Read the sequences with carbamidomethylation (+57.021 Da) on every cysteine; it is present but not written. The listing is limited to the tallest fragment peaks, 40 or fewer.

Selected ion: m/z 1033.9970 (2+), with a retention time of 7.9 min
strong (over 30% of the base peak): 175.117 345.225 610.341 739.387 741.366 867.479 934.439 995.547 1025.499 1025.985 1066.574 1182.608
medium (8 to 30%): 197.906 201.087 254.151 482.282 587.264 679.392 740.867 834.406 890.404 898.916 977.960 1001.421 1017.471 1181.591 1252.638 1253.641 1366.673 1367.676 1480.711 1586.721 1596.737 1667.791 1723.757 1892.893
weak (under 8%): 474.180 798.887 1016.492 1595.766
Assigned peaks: 175.117 -> y1, 345.225 -> y3, 482.282 -> y4, 610.341 -> y5, 739.387 -> y6, 867.479 -> y7, 995.547 -> y8, 1066.574 -> y9, 1181.591 -> y10, 1252.638 -> y11, 1366.673 -> y12, 1480.711 -> y13, 740.867 -> y13++, 1595.766 -> y14, 587.264 -> b6, 1001.421 -> b10, 890.404 -> b17++, 1892.893 -> b18, 254.151 -> b3-H2O, 1025.499 -> precursor-NH3++, 201.087 -> int AE, 1253.641 -> y11 isotope, 1367.676 -> y12 isotope
Likeliest peptide: ISAEADNNADAQKEQHGIR (confidence 99%)
Modifications: none
Theoretical neutral mass: 2065.9777 Da
Share of listed intensity explained: 61%
From protein: Trehalose-6-phosphate synthase (SMACR_06043, A0A8S8ZHB7)
Residues: 478-496

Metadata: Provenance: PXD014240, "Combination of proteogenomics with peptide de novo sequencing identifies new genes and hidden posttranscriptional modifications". The sample originates from Sordaria macrospora. The peptides come from proteins digested with trypsin.